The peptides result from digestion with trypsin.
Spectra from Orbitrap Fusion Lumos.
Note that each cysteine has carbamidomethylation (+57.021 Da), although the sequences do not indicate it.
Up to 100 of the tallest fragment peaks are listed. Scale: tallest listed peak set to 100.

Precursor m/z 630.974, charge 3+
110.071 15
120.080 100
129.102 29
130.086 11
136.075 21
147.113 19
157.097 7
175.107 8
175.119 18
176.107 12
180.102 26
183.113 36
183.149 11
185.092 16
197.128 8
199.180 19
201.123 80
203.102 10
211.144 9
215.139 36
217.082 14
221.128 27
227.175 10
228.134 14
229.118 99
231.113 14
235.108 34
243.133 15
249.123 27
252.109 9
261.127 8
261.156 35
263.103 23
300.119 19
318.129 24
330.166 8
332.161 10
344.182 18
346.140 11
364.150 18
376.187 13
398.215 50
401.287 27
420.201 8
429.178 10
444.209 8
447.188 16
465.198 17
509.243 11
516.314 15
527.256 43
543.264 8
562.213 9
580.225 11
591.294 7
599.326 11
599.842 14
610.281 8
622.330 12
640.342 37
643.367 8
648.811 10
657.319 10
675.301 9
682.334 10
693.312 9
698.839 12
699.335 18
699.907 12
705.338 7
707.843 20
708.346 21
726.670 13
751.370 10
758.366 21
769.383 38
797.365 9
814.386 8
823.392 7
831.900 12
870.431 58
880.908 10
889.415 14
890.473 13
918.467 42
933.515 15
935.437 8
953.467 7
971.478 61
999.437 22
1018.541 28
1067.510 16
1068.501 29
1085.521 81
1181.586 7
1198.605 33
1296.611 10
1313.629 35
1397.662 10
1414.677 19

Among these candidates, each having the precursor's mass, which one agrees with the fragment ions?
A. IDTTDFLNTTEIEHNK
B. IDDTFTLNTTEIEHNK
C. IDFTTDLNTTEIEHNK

Answer: C
The b and y ion matches total 16 for A, 15 for B and 21 for C.

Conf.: almost certain
Ions assigned: y(1) 147.11; y(2) 261.16; y(3) 398.22; y(4) 527.26; y(5) 640.34; y(6) 769.38; y(7) 870.43; y(8) 971.48; y(9) 1085.52; y(9)++ 543.26; y(10) 1198.61; y(11) 1313.63; y(11)++ 657.32; y(12) 1414.68; y(12)++ 707.84; y(13)++ 758.37; y(14)++ 831.90; y(15)++ 889.42; b(2) 229.12; b(3) 376.19; b(6) 693.31; y(1)-H2O 129.10; y(1)-NH3 130.09; y(4)-H2O 509.24; y(5)-H2O 622.33; y(6)-H2O 751.37; y(8)-H2O 953.47; y(9)-H2O 1067.51; y(9)-NH3 1068.50; y(10)-NH3 1181.59; y(10)-NH3++ 591.29; y(11)-NH3 1296.61; y(11)-NH3++ 648.81; y(12)-NH3 1397.66; y(12)-H2O++ 698.84; y(12)-NH3++ 699.34; y(14)-NH3++ 823.39; y(15)-NH3++ 880.91; b(6)-H2O 675.30; a(2) 201.12; TT-CO internal 175.11; TT-H2O internal 185.09; TT internal 203.10; EI-CO internal 215.14; TD internal 217.08; FT-CO internal 221.13; LN internal 228.13; FT-H2O internal 231.11; DF-CO internal 235.11; EI internal 243.13; FT internal 249.12; HN internal 252.11; DF internal 263.10; TTD-H2O internal 300.12; TTD internal 318.13; TDL internal 330.17; TEI internal 344.18; DFT-H2O internal 346.14; DFT internal 364.15; TDLN internal 444.21; DFTT internal 465.20; imm(H) 110.07; imm(F) 120.08; y(12)++ M+1 708.35